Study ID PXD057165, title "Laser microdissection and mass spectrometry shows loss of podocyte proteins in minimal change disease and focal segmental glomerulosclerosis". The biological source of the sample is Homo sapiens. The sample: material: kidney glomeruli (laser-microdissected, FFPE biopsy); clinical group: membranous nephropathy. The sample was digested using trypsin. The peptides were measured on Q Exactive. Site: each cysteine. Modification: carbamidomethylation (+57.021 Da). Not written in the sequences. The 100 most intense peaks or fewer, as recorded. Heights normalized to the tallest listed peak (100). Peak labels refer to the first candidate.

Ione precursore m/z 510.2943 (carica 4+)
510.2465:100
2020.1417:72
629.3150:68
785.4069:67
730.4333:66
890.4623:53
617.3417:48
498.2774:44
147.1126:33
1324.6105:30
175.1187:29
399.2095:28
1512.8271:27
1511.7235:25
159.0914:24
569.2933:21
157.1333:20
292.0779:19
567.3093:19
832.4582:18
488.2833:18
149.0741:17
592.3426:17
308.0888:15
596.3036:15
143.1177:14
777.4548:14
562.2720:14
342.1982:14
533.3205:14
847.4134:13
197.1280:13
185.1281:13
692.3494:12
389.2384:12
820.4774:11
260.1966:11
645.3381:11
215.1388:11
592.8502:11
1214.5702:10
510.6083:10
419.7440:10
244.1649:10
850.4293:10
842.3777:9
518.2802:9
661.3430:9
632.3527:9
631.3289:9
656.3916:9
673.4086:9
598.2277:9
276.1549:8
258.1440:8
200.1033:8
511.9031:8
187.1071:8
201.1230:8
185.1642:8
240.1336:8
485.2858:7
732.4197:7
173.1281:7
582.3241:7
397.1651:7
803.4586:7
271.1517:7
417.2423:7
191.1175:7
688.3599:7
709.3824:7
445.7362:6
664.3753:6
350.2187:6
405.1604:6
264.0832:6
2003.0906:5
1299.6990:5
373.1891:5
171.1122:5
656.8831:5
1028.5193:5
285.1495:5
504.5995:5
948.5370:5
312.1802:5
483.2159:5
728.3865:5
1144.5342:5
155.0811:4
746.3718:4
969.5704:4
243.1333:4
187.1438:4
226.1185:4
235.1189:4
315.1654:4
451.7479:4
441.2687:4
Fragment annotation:
mz,ion
147.11,y1
276.15,y2
389.24,y3
969.57,y8
485.29,y8^2
592.34,y10^2
258.14,y2-18
483.22,b4-18
596.30,b5-18
709.38,b6-18
Best match: ENKELLKDVEVVRPLEK - very likely
Modifications: none
Chemical formula: C90H156N24O29
Calculated mass: 2037.1470 Da
Source protein: Nestin (NES, P48681)
Protein positions: 592-608
Organism: Homo sapiens